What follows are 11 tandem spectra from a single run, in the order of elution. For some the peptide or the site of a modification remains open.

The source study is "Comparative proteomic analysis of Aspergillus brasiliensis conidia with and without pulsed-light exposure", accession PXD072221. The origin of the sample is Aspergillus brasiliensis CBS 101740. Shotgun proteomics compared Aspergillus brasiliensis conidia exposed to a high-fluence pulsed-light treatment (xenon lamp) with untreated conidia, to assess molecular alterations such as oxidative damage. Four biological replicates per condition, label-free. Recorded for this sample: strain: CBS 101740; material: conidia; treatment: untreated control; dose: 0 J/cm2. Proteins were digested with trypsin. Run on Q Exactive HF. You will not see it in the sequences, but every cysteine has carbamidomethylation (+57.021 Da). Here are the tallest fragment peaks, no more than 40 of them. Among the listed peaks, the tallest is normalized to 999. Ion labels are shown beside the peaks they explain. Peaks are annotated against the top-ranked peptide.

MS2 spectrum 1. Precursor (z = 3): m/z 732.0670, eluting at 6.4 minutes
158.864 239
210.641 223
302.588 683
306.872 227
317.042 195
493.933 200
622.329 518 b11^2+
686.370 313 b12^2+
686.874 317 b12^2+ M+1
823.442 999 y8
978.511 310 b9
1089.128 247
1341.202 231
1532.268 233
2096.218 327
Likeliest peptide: AALDRQPPEHKKPTPAGQPR (toss-up)

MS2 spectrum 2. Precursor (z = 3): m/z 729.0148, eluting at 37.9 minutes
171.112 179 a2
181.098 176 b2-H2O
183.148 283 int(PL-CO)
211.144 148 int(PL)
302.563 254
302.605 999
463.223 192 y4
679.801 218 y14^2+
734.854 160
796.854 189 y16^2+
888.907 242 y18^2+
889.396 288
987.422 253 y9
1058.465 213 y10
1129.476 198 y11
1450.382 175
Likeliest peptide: PTPLPSSFASAAAGNTHDSSNR (very likely)
Calculated mass: 2184.0196 Da; Protein's organism: Aspergillus brasiliensis

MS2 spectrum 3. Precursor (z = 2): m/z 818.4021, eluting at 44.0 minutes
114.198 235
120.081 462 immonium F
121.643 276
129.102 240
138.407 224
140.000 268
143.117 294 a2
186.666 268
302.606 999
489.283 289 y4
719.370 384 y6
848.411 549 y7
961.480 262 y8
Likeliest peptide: AVFDQNIETESQVR (very likely)
Calculated mass: 1634.7900 Da; Protein's organism: Aspergillus brasiliensis

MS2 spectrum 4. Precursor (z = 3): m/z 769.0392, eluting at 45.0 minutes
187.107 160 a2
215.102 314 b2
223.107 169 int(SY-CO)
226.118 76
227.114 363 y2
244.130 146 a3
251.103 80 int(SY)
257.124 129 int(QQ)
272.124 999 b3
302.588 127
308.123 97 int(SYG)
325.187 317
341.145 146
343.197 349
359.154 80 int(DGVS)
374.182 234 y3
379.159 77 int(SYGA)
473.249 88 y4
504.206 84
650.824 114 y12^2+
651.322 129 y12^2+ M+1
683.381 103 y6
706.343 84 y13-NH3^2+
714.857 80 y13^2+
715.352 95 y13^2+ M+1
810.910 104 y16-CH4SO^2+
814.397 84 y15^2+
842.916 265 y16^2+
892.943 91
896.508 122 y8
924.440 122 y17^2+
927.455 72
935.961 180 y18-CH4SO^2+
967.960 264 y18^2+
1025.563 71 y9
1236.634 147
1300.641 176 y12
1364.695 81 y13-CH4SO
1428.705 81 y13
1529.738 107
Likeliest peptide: VDGVSYGAQQGAM[Oxidation]EGRPIVFAH (near certain)
Calculated mass: 2304.0957 Da; Protein's organism: Aspergillus brasiliensis

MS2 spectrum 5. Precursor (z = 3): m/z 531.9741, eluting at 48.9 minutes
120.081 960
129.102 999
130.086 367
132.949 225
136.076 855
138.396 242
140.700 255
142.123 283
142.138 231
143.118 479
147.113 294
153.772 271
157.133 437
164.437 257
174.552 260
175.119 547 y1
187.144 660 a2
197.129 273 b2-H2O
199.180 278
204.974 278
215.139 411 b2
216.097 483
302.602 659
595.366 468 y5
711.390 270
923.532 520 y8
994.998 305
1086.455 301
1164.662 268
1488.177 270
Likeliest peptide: ITSQLQSLQGLHLR (very likely)
Calculated mass: 1592.8998 Da; Protein's organism: Aspergillus brasiliensis

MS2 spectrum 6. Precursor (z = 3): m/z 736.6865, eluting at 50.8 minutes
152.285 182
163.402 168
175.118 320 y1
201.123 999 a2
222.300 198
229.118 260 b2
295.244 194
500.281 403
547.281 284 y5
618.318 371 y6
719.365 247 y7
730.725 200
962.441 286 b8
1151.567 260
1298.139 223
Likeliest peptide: DIEEFEKANGLDQTATAEAR (very likely)
Calculated mass: 2207.0342 Da; Protein's organism: Aspergillus brasiliensis

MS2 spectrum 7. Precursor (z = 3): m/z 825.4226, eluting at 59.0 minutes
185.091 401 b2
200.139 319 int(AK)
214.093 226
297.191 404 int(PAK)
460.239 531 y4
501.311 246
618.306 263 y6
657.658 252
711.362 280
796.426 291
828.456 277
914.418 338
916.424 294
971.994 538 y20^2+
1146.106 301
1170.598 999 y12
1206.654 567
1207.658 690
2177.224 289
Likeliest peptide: SPFSLFGNASPAKPASSPLSAPSEK (very likely)
Calculated mass: 2473.2489 Da; Protein's organism: Aspergillus brasiliensis

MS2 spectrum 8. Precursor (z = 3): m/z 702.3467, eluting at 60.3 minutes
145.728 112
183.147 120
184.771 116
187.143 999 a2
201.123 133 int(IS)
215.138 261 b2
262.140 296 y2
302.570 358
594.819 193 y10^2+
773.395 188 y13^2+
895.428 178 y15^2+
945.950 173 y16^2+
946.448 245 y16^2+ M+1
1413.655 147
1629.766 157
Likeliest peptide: TLTEDEIDERLQAISEKD (very likely)
Calculated mass: 2104.0172 Da; Protein's organism: Aspergillus brasiliensis

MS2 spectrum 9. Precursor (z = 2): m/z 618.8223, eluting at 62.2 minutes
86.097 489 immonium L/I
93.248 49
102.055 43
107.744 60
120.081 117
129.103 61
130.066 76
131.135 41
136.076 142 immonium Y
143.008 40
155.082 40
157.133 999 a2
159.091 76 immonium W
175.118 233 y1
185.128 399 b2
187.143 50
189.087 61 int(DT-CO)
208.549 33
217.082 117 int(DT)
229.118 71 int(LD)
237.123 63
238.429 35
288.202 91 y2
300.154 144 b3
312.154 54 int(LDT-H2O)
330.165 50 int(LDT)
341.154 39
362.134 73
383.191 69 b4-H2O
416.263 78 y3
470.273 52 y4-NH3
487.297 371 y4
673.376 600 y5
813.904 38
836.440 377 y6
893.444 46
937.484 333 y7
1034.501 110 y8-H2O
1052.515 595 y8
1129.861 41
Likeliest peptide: ALDTYWAQLR (near certain)
Calculated mass: 1235.6299 Da; Protein's organism: Aspergillus brasiliensis

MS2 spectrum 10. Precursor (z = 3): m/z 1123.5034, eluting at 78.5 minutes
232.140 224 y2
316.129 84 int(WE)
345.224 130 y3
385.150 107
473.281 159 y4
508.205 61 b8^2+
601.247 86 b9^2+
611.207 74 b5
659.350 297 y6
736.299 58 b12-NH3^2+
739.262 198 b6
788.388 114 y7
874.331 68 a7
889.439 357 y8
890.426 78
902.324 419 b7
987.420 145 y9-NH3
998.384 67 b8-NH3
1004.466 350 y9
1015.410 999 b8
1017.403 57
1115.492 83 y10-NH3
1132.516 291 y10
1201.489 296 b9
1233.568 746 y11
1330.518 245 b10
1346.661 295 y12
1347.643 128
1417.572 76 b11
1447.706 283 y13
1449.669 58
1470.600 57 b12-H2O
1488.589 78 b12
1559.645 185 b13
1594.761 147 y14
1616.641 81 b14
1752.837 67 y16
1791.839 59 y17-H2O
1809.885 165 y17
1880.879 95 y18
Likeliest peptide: HNDDEQYIWESAAGGTFTLTQDTEGEQLGR (near certain)
Calculated mass: 3367.4865 Da; Protein's organism: Aspergillus brasiliensis

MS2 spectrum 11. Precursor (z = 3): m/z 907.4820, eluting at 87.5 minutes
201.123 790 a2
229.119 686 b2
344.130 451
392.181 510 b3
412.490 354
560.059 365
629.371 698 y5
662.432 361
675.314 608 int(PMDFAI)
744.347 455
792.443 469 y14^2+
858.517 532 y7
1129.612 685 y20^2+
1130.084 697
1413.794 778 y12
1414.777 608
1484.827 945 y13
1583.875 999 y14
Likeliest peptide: EVYAPMDFAIVAGWQAITKPIFPR (very likely)
Calculated mass: 2719.4196 Da; Protein's organism: Aspergillus brasiliensis